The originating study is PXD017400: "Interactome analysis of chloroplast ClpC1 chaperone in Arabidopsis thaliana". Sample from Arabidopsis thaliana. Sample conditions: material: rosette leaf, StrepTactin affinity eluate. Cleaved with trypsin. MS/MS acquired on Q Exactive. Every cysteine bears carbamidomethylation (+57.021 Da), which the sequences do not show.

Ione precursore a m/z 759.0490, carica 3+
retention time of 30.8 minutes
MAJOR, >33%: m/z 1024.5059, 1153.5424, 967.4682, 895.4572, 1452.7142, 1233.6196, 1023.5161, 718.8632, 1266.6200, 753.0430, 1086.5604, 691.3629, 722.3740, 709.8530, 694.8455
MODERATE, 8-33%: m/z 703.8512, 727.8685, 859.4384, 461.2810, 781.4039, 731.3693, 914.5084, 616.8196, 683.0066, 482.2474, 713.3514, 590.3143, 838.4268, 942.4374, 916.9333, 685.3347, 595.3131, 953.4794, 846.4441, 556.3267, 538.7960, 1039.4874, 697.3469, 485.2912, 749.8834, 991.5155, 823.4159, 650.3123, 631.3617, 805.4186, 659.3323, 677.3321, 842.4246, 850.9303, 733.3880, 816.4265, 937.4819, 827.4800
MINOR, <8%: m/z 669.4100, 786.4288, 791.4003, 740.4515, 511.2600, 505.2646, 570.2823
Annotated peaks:
- 461.2810: y4
- 590.3143: y5
- 691.3629: y6
- 838.4268: y7
- 895.4572: y8
- 1024.5059: y9
- 1153.5424: y10
- 1266.6200: y11
- 1452.7142: y12
- 859.4384: y14^2
- 916.9333: y15^2
- 967.4682: y16^2
- 683.0066: y17^3
- 823.4159: b7
- 505.2646: b8^2
- 850.9303: y14-17^2
- 677.3321: b6-18
- 805.4186: b7-18
- 991.5155: b8-18
- 1233.6196: b10-18
- 942.4374: b16-18^2
- 753.0430: precursor-18^3
First choice: EVITDHKWLEEGFTESVQK
Probability correct: 99%
Modifications: none
Monoisotopic mass: 2274.1168 Da
Mass error: +3.7 ppm
Explained intensity: 53%
Bond coverage: 13 of 18
Observed mass: 2274.125 Da
Residues the ladder does not order: E1-V2, H6-K7, S16-K19